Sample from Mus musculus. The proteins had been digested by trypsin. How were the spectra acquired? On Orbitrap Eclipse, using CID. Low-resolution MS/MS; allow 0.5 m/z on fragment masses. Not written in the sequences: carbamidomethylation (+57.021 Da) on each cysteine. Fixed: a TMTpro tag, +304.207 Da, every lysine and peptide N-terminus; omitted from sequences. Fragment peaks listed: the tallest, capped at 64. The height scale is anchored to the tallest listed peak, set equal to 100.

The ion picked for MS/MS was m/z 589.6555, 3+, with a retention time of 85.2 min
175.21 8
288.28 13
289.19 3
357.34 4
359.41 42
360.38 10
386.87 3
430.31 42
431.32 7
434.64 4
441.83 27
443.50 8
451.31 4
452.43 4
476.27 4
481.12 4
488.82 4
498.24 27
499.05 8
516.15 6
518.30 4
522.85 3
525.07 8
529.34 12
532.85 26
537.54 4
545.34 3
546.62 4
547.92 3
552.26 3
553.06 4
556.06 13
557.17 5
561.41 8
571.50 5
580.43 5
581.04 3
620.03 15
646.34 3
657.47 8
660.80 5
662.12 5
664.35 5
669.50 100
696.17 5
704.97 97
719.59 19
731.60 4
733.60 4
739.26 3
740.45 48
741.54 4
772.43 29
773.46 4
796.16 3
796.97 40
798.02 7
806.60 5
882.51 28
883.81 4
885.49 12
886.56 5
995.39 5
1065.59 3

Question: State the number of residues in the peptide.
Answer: 13 residues in total.

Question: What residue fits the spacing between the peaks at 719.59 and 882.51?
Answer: The interval measures 162.92 and matches tyrosine (Y), residue mass 163.06.

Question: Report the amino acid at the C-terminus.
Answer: Arginine [R].

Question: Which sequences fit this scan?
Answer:
- GNWGYLDQVAALR	99%

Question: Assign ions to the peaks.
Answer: 175.21 (y1), 288.28 (y2), 359.41 (y3), 430.31 (y4), 529.34 (y5), 657.47 (y6), 772.43 (y7), 386.87 (y7(2+)), 885.49 (y8), 443.50 (y8(2+)), 525.07 (y9(2+)), 646.34 (y11(2+)), 476.27 (b2), 719.59 (b4), 882.51 (b5), 441.83 (b5(2+)), 498.24 (b6(2+)), 556.06 (b7(2+)), 620.03 (b8(2+)), 669.50 (b9(2+)), 704.97 (b10(2+)), 740.45 (b11(2+)), 796.97 (b12(2+)), 360.38 (y3 M+1), 431.32 (y4 M+1), 773.46 (y7 M+1), 886.56 (y8 M+1)

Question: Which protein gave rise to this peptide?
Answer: Pyrethroid hydrolase Ces2a (Ces2a, Q8QZR3), residues 193 to 205 (other genes whose proteins hold it: 2).

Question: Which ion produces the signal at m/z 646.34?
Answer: The peak at m/z 646.34 is y11(2+): the last 11 residues (WGYLDQVAALR), charge 2+.